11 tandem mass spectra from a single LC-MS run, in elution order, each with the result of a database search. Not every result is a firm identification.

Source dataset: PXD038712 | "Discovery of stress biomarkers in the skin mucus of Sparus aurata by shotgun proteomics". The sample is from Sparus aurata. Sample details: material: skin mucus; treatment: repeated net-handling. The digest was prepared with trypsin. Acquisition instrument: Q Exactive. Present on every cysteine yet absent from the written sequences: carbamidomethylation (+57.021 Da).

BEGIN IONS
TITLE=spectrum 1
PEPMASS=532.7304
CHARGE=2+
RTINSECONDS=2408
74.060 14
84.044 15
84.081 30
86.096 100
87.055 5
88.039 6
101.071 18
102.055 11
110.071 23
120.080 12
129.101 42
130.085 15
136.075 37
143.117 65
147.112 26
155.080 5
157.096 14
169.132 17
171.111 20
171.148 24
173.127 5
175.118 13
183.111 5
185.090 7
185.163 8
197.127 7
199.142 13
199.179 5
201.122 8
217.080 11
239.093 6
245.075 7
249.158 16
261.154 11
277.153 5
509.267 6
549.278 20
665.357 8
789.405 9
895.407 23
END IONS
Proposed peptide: DEMDEALNK, 50%
Fragment ions:
imm. L/I	86.096
y1-H2O	129.101
imm. K-NH3	84.081
y1	147.112
imm. E-H2O	84.044
y1-NH3	130.085
a2	217.080
imm. E	102.055
y2	261.154
b2	245.075
a1	88.039
imm. N	87.055

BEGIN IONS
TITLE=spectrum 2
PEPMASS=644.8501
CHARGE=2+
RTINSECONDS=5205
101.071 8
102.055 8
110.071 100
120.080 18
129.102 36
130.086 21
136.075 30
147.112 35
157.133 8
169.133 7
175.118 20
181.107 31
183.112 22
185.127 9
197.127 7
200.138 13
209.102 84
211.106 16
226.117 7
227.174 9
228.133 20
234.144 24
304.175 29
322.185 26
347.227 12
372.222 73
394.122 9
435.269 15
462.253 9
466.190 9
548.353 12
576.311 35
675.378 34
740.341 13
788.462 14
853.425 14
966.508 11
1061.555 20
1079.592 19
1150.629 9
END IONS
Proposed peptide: none found

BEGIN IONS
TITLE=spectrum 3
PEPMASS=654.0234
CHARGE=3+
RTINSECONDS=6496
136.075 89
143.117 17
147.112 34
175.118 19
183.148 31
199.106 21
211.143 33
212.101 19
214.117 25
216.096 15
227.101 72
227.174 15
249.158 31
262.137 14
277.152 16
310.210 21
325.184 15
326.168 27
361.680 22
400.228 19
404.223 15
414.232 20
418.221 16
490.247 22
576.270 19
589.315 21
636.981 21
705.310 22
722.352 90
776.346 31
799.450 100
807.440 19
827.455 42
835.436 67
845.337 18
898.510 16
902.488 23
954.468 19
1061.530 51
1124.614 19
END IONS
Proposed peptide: unknown

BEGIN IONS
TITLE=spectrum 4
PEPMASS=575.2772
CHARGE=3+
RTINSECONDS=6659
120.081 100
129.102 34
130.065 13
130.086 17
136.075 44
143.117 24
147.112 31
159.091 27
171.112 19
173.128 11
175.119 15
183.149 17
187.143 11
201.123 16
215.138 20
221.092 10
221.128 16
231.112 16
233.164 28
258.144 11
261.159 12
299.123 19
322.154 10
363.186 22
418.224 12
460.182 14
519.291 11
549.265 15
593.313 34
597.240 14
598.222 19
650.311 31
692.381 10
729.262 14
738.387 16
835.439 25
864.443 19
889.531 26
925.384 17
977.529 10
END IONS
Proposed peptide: unassigned

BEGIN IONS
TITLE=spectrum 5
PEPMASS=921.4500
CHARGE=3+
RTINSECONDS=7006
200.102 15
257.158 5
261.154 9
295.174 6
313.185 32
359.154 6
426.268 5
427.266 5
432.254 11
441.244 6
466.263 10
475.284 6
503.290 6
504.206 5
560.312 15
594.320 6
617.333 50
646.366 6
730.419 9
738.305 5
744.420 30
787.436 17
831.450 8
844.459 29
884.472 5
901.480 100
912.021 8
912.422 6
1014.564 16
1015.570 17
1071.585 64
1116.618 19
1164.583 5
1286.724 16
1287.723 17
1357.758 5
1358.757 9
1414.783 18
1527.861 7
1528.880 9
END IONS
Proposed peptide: unassigned
A peptide near this m/z would explain some peaks: QALLGAGLTLGTPATTINK (2+), giving b2 200.102, y2 261.154, b3 313.185, b4 426.268, y4 475.284, y7 744.420, y11 1116.618, y13 1286.724, y15 1414.783

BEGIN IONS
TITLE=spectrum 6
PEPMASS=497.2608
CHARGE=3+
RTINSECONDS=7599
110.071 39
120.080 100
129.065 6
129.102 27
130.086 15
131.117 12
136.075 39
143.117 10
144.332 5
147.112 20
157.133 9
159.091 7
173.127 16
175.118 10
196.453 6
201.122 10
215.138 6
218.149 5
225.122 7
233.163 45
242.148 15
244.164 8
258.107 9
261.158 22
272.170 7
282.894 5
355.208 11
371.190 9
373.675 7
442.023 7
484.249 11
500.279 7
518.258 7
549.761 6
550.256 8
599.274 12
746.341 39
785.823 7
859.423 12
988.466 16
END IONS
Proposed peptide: no reliable match

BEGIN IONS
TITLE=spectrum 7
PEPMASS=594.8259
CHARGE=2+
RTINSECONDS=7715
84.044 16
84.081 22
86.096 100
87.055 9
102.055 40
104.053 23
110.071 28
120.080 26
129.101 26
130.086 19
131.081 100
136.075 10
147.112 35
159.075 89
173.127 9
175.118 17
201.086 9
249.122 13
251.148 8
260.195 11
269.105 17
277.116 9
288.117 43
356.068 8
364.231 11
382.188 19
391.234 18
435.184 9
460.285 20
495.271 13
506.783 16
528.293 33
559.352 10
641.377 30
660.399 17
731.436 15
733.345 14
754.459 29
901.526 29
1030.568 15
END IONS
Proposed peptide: unassigned

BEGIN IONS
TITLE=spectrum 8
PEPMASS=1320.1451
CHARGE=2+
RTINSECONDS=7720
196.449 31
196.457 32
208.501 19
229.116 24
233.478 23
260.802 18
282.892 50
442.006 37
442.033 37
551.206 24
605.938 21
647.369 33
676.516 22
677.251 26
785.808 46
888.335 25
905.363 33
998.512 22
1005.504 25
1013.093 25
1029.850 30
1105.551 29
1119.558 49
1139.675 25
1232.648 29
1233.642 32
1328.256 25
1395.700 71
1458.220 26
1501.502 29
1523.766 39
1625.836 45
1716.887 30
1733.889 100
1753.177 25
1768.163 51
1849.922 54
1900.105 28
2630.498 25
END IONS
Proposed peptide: no peptide assigned

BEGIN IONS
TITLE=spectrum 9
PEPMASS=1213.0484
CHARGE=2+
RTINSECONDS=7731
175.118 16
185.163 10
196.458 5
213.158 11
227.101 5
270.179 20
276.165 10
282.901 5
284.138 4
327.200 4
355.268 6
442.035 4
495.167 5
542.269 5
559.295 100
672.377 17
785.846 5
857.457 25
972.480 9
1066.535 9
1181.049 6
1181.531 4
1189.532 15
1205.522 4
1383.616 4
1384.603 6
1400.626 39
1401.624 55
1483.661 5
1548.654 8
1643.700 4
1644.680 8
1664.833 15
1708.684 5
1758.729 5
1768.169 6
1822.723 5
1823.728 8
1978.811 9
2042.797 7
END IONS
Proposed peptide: not identified

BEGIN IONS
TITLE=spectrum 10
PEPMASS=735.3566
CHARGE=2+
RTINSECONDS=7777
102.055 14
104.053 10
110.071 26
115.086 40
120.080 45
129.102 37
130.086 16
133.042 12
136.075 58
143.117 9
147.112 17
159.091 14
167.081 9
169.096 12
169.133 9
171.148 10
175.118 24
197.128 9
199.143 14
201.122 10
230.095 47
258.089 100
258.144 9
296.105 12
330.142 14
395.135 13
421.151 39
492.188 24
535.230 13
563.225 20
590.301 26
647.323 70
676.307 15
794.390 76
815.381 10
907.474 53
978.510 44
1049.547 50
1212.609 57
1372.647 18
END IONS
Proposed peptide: unidentified

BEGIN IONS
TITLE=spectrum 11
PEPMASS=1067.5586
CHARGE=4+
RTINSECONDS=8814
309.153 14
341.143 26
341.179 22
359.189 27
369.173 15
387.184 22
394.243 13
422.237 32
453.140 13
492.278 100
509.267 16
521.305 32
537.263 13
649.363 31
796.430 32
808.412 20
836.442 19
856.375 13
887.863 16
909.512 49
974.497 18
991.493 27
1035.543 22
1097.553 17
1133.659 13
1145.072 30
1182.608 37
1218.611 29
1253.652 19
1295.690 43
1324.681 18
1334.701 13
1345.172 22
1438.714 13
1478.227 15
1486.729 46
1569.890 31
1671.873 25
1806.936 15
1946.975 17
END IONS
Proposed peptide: not identified